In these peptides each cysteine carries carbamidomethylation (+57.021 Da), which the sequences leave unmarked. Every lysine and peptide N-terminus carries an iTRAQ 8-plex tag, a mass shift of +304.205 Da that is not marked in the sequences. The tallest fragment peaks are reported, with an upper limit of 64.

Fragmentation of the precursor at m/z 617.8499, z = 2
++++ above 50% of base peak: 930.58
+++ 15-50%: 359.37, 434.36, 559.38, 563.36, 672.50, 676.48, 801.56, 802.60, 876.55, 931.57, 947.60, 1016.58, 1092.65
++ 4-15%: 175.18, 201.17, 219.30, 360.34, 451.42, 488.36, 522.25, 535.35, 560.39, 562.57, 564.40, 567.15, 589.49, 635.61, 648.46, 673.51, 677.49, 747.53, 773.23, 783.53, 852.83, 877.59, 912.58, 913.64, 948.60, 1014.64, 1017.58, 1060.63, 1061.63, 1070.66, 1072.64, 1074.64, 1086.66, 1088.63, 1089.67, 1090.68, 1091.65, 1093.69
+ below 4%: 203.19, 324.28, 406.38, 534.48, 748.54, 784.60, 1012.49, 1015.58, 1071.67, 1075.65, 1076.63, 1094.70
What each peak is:
y(1)+ +R: 175.18
y(3)+ +AL: 359.37
y(4)+ +E: 488.36
y(5)+ +A: 559.38
y(6)+ +L: 672.50
y(7)+ +E: 801.56
b(1)+ +E: 434.36
b(2)+ +E: 563.36
b(3)+ +L: 676.48
b(4)+ +A: 747.53
b(5)+ +E: 876.55
b(6)+ +A: 947.60
b(7)+ +L: 1060.63
y(7)-H2O+: 783.53
a(1)+: 406.38
a(2)+: 535.35
a(3)+: 648.46
y(3)+ iso1: 360.34
y(5)+ iso1: 560.39
b(2)+ iso1: 564.40
y(6)+ iso1: 673.51
b(3)+ iso1: 677.49
b(4)+ iso1: 748.54
y(7)+ iso1: 802.60
b(5)+ iso1: 877.59
b(6)+ iso1: 948.60
b(7)+ iso1: 1061.63
Peptide matches:
  EELAEALR [99%]
Modifications: only the fixed ones | Formula: C46[13C]7H91N14[15N]O18 | Precursor error: -1.6 ppm | Matched intensity: 52% | Protein match: DNA replication licensing factor MCM4 (Mcm4, A6JSR9) | Observed mass: 1233.685 Da

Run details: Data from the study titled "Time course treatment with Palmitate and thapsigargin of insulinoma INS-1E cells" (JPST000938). Species sampled: Rattus rattus. Conditions of this sample: material: INS-1E insulinoma cells; strain: INS-1E. Digested with trypsin. Tandem mass spectra were obtained on LTQ Orbitrap Velos by means of CID fragmentation. Low-resolution MS/MS; allow 0.5 m/z on fragment masses.